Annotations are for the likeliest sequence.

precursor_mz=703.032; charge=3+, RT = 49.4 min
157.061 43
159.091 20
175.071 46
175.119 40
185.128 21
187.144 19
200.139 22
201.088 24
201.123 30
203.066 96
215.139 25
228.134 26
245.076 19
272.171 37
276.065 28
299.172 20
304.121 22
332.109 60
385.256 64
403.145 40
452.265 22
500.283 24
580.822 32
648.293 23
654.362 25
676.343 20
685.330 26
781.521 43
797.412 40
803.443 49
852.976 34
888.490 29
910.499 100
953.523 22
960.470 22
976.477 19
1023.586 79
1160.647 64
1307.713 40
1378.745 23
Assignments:
175.119,y1
272.171,y2
385.256,y3
500.283,y4
797.412,y7
910.499,y8
1023.586,y9
1160.647,y10
580.822,y10^2
1307.713,y11
654.362,y11^2
1378.745,y12
803.443,y14^2
852.976,y15^2
888.490,y16^2
203.066,b2
332.109,b3
403.145,b4
175.071,a2
185.128,int LA
200.139,int NL-CO
201.088,int EA
201.123,int TV
228.134,int NL
245.076,int DE
299.172,int NLA
Interpretation: SDEAVNLAFHILN[Ammonia-loss]TVDIPR
ID confidence: likely, 70%
Alternatives: none in contention
Neutral mass: 2106.074 Da

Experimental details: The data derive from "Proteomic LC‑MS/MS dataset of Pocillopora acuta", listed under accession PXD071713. organism=Pocillopora acuta. The sample: material: whole larvae (pool of 10); time: stage 4 settler. Enzyme used for proteolysis: trypsin. Precursors were fragmented using HCD; instrument: Q Exactive HF.